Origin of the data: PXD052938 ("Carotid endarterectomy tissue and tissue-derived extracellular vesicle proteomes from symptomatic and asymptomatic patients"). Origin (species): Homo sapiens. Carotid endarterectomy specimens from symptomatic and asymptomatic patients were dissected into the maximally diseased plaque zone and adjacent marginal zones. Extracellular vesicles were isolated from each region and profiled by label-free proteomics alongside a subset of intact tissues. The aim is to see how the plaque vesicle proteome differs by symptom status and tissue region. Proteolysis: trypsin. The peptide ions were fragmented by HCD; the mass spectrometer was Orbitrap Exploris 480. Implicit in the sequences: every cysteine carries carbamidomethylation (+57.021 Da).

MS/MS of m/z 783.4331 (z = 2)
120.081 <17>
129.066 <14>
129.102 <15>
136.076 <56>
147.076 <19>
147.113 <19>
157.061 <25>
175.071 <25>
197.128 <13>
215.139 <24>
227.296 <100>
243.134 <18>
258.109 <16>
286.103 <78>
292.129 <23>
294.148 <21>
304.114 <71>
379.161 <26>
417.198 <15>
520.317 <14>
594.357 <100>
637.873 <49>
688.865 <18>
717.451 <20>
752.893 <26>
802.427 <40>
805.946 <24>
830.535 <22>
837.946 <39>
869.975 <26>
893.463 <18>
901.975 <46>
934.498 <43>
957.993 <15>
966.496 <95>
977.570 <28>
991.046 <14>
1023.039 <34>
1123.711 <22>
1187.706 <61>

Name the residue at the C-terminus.
That is lysine (K).

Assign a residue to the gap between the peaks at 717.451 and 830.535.
Gap: 113.084 | Match: leucine or isoleucine (L/I) | Residue mass: 113.084

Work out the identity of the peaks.
ion	m/z
y1 +K	147.113
y7	717.451
y8 +L	830.535
y9 +M[+15.9949]	977.570
y11 +PI	1187.706
y11(2+)	594.357
y12(2+) +S	637.873
b2 +AG	129.066
b3 +Y	292.129
b4 +S	379.161
y1-H2O	129.102
y11-CH4SO	1123.711
immonium Y	136.076

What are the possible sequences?
1. AGYSPIM[+15.9949]LTALATLK | 0.99